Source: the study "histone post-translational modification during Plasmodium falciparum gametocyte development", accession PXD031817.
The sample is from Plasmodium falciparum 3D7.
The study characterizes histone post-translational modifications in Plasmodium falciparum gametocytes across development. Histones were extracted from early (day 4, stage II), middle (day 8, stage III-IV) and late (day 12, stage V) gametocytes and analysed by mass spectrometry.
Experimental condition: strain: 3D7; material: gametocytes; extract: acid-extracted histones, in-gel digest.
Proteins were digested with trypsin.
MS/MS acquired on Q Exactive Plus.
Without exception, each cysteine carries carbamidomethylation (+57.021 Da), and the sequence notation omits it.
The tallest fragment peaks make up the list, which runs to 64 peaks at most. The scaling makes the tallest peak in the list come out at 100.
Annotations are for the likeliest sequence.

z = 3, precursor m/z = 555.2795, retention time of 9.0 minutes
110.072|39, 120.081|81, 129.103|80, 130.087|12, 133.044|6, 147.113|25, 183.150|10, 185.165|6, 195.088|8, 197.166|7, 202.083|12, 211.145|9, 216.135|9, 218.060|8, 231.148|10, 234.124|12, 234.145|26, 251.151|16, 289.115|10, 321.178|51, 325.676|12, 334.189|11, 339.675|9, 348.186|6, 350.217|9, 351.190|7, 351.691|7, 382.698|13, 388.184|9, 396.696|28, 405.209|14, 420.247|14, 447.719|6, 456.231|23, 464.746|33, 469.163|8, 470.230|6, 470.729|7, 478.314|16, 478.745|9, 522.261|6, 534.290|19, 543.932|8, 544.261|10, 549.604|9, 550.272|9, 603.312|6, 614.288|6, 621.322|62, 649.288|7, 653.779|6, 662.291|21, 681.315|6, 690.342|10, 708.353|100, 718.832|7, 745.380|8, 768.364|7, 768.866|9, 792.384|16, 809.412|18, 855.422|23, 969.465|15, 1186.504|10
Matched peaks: 110.072 (H immonium), 120.081 (F immonium), 129.103 (y1-H2O), 130.087 (y1-NH3), 133.044 (C(cam) immonium), 147.113 (y1), 195.088 (int HG), 202.083 (int SN), 211.145 (b2-NH3), 216.135 (y2-H2O), 218.060 (int GC), 231.148 (b4-NH3 2+), 234.145 (y2), 251.151 (int IH), 289.115 (int SSN), 321.178 (y3), 339.675 (b6-NH3 2+), 348.186 (b6 2+), 350.217 (int VIH), 388.184 (int SSNV), 396.696 (b7-NH3 2+), 405.209 (b7 2+), 420.247 (y4), 469.163 (int HGCN), 470.230 (b8-NH3 2+), 470.729 (b8-NH3 2+ isotope), 478.314 (b4), 478.745 (b8 2+), 522.261 (b9 2+), 534.290 (y5), 549.604 (precursor-NH3 3+), 603.312 (y6-H2O), 614.288 (b11-NH3 2+), 621.322 (y6), 653.779 (y12-NH3 2+), 662.291 (y12 2+), 690.342 (y7-H2O), 708.353 (y7), 718.832 (y13 2+), 768.364 (y14 2+), 768.866 (y14 2+ isotope), 792.384 (b7-NH3), 809.412 (b7), 855.422 (y8), 969.465 (y9)
Leading candidate: KVIHGCNFSSNVSSK 99%
Theoretical neutral mass: 1662.8148 Da | Error: +1.1 ppm | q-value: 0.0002 | Protein: Gametocyte surface protein P45/48 (PF45/48, Q8I6T1) | Position in protein: 293-307 | Species: Plasmodium falciparum | Measured neutral mass: 1662.817 Da | Order not shown by the fragments: G5-C6